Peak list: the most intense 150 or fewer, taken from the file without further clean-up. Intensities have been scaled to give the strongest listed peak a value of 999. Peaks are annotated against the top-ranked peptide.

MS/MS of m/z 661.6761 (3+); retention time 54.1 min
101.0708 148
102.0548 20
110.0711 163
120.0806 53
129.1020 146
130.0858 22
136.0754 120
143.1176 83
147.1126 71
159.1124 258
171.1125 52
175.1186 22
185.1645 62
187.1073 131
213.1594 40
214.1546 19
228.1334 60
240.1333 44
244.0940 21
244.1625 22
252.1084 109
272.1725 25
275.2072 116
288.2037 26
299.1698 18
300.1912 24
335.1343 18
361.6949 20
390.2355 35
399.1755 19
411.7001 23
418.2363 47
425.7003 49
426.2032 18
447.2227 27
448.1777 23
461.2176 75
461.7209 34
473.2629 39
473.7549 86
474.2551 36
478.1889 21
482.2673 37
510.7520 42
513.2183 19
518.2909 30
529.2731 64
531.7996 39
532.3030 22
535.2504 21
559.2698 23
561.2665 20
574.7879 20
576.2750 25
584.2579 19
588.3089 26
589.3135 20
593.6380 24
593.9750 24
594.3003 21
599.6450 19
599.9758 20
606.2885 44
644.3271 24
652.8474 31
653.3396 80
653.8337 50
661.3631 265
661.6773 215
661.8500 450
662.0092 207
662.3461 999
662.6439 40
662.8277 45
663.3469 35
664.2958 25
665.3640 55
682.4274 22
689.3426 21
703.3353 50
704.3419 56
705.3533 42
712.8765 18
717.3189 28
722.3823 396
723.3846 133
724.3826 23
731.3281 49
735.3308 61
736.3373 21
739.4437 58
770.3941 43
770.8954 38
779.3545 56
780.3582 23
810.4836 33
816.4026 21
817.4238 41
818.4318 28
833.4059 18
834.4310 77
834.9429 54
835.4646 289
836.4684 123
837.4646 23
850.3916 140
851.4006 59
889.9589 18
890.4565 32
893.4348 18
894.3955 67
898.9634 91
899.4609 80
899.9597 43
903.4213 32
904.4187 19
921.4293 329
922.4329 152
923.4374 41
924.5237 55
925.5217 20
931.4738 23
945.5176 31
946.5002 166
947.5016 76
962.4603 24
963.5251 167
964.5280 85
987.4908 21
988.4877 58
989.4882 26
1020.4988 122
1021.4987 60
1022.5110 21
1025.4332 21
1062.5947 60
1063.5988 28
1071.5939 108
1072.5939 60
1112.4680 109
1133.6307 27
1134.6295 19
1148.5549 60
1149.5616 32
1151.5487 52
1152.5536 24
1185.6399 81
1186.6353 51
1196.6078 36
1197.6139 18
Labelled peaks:
101.0708 imm. Q
102.0548 imm. E
120.0806 imm. F
129.1020 y1-H2O+
130.0858 y1-NH3+
136.0754 imm. Y
143.1176 internal-AV-CO
147.1126 y1+
159.1124 a2+
171.1125 internal-AV
187.1073 b2+
228.1334 internal-VQ
244.0940 internal-QD
275.2072 y2+
299.1698 internal-AVQ
361.6949 y6++
390.2355 y3+
418.2363 y7++
425.7003 b8++
426.2032 b8++ M+1
461.2176 b9++
461.7209 b9++ M+1
473.2629 y8-H2O++
473.7549 y8-NH3++
474.2551 y8-NH3++ M+1
482.2673 y8++
510.7520 b10++
518.2909 y4+
531.7996 y9++
532.3030 y9++ M+1
559.2698 b5+
599.6450 y16+++
599.9758 y16+++ M+1
661.6773 parent+++
662.0092 parent+++ M+1
665.3640 y5+
712.8765 y13++
722.3823 y6+
723.3846 y6+ M+1
724.3826 y6+ M+2
770.3941 y14++
770.8954 y14++ M+1
779.3545 b7+
780.3582 b7+ M+1
835.4646 y7+
836.4684 y7+ M+1
837.4646 y7+ M+2
850.3916 b8+
851.4006 b8+ M+1
889.9589 y16-H2O++
890.4565 y16-H2O++ M+1
893.4348 a9+
898.9634 y16++
899.4609 y16++ M+1
899.9597 y16++ M+2
903.4213 b9-H2O+
904.4187 b9-H2O+ M+1
921.4293 b9+
922.4329 b9+ M+1
923.4374 b9+ M+2
945.5176 y8-H2O+
946.5002 y8-NH3+
947.5016 y8-NH3+ M+1
963.5251 y8+
964.5280 y8+ M+1
1020.4988 b10+
1021.4987 b10+ M+1
1022.5110 b10+ M+2
1062.5947 y9+
1063.5988 y9+ M+1
1133.6307 y10+
1134.6295 y10+ M+1
1148.5549 b11+
1149.5616 b11+ M+1
Peptide call: SVEKDGYAAVQLGFQDKK
Match probability: 99%
Mods: none; Chemical formula: C88H139N23O29; Monoisotopic mass: 1982.0109 Da; Bond coverage: 14 of 17; Measured neutral mass: 1982.006 Da
Looks chimeric with: HNFNAGPSILPR [z=2] - y1+ 175.1186, b2+ 252.1084, y2+ 272.1725, b3+ 399.1755, b4+ 513.2183, b5+ 584.2579, y6+ 682.4274, y7+ 739.4437, y8+ 810.4836, y9+ 924.5237, y10+ 1071.5939, y11+ 1185.6399

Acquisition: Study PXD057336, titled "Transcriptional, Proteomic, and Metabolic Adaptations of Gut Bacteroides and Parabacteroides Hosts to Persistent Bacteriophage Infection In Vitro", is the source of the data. Digestion was done with trypsin. Instrument and fragmentation method: Orbitrap Exploris 480, HCD.